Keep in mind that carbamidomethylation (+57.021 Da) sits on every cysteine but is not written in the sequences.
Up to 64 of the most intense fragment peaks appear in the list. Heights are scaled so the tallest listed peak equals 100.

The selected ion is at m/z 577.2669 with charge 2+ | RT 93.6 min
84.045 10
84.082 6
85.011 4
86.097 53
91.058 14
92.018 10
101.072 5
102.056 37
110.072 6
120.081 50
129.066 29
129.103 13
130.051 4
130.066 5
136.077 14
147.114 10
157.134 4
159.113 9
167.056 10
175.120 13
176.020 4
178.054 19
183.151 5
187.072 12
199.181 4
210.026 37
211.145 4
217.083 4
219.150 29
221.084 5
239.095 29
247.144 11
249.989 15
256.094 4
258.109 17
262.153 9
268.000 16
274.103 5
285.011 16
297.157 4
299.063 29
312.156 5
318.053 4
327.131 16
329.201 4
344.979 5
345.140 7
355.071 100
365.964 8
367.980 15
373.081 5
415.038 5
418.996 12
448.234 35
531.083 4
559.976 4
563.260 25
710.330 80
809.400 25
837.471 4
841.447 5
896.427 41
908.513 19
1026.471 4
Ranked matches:
1. AGESVFDWSR (99%)
Calculated mass: 1152.5200 Da; Error: -0.6 ppm; Matched intensity: 40%; Backbone bonds with an ion: 8 of 9; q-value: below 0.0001; Observed mass: 1152.519 Da; Order not shown by the fragments: A1-G2
Fragment assignments: imm E-H2O (84.045), a_2 (101.072), imm E (102.056), imm F (120.081), b_2 (129.066), y_1 (175.120), internal-GES-H2O (256.094), b_3 (258.109), y_2 (262.153), internal-GES (274.103), b_4-H2O (327.131), b_4 (345.140), y_3 (448.234), y_4 (563.260), y_5 (710.330), y_6 (809.400), y_7 (896.427)

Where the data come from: Enzyme used for proteolysis: trypsin. Which instrument? Q Exactive.